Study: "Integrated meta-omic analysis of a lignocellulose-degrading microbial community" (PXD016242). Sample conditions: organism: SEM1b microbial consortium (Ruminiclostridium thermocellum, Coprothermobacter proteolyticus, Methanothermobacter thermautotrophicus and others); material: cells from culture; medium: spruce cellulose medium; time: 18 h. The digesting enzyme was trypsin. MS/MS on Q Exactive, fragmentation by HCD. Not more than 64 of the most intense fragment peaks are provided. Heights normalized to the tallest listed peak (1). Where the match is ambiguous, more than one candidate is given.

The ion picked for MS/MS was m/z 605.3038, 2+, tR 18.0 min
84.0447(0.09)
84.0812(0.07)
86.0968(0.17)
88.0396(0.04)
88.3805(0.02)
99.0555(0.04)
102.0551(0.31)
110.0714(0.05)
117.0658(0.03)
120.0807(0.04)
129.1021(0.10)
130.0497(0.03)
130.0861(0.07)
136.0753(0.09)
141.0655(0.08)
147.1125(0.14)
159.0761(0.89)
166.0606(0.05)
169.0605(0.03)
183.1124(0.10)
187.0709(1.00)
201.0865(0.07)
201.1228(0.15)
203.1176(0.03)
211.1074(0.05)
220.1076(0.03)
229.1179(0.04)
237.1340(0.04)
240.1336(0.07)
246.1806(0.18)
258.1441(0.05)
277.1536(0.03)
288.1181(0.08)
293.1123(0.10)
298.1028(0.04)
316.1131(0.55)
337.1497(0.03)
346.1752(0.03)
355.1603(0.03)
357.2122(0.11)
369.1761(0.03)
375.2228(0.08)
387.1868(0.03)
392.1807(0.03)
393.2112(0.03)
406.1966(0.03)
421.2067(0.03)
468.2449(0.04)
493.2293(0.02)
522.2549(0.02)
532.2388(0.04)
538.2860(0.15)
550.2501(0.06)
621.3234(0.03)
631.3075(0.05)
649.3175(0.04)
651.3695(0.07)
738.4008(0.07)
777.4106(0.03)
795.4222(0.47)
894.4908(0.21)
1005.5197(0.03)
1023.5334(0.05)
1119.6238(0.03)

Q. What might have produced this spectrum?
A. DAEVGSLYEVK
Conf.: 0.99

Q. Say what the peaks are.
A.
ion	m/z
immonium E-H2O	84.04
immonium K-NH3	84.08
immonium L/I	86.10
a1	88.04
immonium E	102.06
y1-H2O	129.10
y1-NH3	130.09
immonium Y	136.08
y1	147.11
a2	159.08
b2-H2O	169.06
int SL-H2O	183.11
b2	187.07
int AE	201.09
int SL	201.12
int EV-H2O	211.11
int EV	229.12
int GSL-H2O	240.13
y2	246.18
int GSL	258.14
int LY	277.15
a3	288.12
int YE	293.11
b3-H2O	298.10
b3	316.11
y3-H2O	357.21
y3	375.22
int YEV	392.18
int LYE	406.20
int GSLY	421.21
int SLYE	493.23
y4	538.29
y5	651.37
y6	738.40
y7-H2O	777.41
y7	795.42
y8	894.49
y9-H2O	1005.52
y9	1023.53

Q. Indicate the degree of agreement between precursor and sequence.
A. We calculate m/z 605.3035, so the error is +0.5 ppm.

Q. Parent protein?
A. DUF1911 domain-containing protein (Cthe_2855, A3DJC5, Acetivibrio thermocellus), residues 392 to 402; the same sequence is also encoded elsewhere (other genes: 1).

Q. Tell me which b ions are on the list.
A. b2 and b3.